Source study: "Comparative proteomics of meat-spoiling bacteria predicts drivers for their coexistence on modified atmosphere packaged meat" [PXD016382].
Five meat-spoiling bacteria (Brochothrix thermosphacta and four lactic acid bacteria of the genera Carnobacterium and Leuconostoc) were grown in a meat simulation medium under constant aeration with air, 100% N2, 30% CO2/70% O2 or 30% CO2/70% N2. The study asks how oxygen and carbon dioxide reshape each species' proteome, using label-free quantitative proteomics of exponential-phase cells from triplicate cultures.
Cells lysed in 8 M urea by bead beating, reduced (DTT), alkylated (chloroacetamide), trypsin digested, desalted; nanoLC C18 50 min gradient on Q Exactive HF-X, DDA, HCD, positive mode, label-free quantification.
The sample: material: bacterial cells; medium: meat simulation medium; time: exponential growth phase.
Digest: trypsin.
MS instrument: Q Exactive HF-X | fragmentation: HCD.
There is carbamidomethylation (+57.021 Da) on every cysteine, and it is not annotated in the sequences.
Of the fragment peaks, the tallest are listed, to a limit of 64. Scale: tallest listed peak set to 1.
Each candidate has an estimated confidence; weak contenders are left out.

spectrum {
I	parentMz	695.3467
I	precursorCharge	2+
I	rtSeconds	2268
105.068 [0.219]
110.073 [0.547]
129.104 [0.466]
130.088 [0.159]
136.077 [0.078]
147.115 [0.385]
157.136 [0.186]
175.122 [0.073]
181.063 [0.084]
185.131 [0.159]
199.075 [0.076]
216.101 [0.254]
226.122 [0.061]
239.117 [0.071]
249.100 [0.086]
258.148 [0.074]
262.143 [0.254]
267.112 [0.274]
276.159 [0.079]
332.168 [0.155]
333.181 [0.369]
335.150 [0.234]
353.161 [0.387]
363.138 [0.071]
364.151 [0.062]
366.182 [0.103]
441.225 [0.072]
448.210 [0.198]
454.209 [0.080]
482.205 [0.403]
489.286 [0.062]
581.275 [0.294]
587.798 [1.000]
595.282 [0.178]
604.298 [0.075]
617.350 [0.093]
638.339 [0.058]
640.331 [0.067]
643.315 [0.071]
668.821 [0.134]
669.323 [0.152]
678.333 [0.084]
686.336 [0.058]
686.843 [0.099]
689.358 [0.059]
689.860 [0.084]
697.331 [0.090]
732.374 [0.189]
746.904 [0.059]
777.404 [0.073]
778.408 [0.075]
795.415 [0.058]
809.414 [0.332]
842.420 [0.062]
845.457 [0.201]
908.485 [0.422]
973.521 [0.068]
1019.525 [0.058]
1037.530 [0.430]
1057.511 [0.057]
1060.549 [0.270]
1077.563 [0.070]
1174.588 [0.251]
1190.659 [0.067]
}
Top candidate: SQHEVLTFDADK
Probability: 99%
Other possibilities: none found
Modified residues: none
Theoretical neutral mass: 1388.6572 Da
Mass error: +15.6 ppm
Intensity explained: 69%
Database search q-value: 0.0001
From protein: FAD-dependent oxidoreductase (RAK27_10280, A0AAW9K4C9)
Protein positions: 75-86
Protein's organism: Carnobacterium maltaromaticum
Residues the ladder does not order: S1-Q2, L6-T7
Interpreted peaks: 587.798 = y10^2+, 110.073 = Imm-H, 129.104 = y1-H2O, 1037.530 = y9, 908.485 = y8, 482.205 = b4, 353.161 = b3, 147.115 = y1, 333.181 = y3, 809.414 = y7, 581.275 = b5, 267.112 = internal HE, 262.143 = y2, 216.101 = b2, 1174.588 = y10, 335.150 = b3-H2O, 448.210 = y4, 595.282 = y5, 130.088 = y1-NH3, 366.182 = internal HEV, 249.100 = internal HE-H2O, 454.209 = a4, 199.075 = b2-NH3, 777.404 = b7-H2O, 643.315 = y11-NH3^2+, 239.117 = internal HE-CO, 686.336 = parent-H2O^2+, 795.415 = b7, 1019.525 = y9-H2O, 1057.511 = b9